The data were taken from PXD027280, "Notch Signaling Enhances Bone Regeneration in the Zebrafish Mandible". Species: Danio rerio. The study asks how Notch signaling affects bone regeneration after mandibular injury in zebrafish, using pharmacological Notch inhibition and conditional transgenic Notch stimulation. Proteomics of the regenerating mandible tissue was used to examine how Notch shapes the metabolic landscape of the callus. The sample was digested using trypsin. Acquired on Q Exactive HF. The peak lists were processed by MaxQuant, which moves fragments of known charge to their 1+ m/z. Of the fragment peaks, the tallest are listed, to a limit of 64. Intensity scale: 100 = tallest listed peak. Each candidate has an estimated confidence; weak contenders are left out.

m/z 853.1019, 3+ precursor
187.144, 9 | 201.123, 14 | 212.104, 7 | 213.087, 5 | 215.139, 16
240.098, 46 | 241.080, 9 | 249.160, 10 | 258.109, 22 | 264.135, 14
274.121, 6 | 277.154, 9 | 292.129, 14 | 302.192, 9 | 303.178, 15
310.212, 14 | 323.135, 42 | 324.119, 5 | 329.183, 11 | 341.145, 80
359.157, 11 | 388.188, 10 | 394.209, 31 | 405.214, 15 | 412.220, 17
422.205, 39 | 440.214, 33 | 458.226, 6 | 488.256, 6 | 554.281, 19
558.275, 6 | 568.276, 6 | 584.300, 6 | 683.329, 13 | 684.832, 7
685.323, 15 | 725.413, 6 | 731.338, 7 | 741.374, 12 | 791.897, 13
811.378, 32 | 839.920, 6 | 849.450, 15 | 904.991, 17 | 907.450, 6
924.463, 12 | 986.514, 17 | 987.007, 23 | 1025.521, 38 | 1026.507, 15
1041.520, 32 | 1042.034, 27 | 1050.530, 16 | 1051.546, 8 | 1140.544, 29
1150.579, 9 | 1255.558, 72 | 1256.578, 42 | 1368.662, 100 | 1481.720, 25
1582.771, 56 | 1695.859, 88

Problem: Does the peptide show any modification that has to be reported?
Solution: No, none to report.

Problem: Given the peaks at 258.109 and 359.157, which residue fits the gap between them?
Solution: The residue mass of threonine (T) is 101.048, which matches the gap of 101.048.

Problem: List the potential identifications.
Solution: EQTVQYILTLIDDTLQENHQR
Match probability: 99%

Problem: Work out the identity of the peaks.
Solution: 1368.662 y11, 1695.859 y14, 341.145 b3-H2O, 1255.558 y10, 1582.771 y13, 240.098 b2-H2O, 1025.521 y8, 440.214 b4-H2O, 1041.520 y17-H2O²⁺, 811.378 y6, 1140.544 y9, 1042.034 y17-NH3²⁺, 1481.720 y12, 987.007 y16²⁺ M+1, 258.109 b2, 554.281 y4, 986.514 y16²⁺, 904.991 y15²⁺, 215.139 int(LT), 1050.530 y17²⁺, 405.214 int(QYI), 303.178 y2, 264.135 int(QY-CO), 201.123 int(TV), 292.129 int(QY), 683.329 y5, 791.897 y13²⁺, 924.463 y7, 741.374 y12²⁺, 359.157 b3, 329.183 int(QTV), 249.160 int(YI-CO), 277.154 int(YI), 187.144 int(LT-CO), 241.080 b2-NH3, 1150.579 y19²⁺, 731.338 b6-H2O, 684.832 y11²⁺, 458.226 b4, 907.450 y7-NH3, 839.920 y14-NH3²⁺, 568.276 b5-H2O